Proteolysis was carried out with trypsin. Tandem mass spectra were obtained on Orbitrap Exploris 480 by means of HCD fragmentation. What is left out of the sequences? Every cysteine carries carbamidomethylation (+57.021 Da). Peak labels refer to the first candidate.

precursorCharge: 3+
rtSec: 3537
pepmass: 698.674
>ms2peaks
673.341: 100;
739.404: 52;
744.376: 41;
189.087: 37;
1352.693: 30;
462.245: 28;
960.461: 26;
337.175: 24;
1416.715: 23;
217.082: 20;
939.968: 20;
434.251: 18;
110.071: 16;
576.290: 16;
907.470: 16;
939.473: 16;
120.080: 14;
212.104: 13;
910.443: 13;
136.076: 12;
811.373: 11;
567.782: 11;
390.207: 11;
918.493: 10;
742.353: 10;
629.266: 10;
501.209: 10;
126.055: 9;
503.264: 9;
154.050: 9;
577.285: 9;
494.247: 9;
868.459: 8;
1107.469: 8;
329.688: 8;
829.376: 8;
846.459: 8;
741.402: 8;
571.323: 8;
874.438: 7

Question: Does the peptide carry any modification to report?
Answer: Yes. Present: oxidation on M10.

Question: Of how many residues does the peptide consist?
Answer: Number of residues: 18.

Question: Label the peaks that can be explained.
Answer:
| m/z | ion |
|---|---|
| 673.341 | y5 |
| 744.376 | y6 |
| 189.087 | a2 |
| 1352.693 | y12-64 |
| 462.245 | PNLH internal |
| 960.461 | y8 |
| 337.175 | y5^2 |
| 1416.715 | y12 |
| 217.082 | b2 |
| 939.968 | y16^2 M+1 |
| 110.071 | imm(H) |
| 576.290 | y4 |
| 907.470 | y16-64^2 |
| 939.473 | y16^2 |
| 212.104 | PN internal |
| 567.782 | b10^2 |
| 390.207 | y3 |
| 1107.469 | y9 |
| 874.438 | b8 |

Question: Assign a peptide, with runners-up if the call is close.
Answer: {"SEPNLHPVLM(+15.99)SEAPWNTR": "secure"}

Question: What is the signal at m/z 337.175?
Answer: The peak at m/z 337.175 is the ion y5^2, which here means the last 5 residues (PWNTR), charge 2+.

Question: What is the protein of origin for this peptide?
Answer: Actin-like protein 6B (Actl6b, P86173), residues 110 to 127.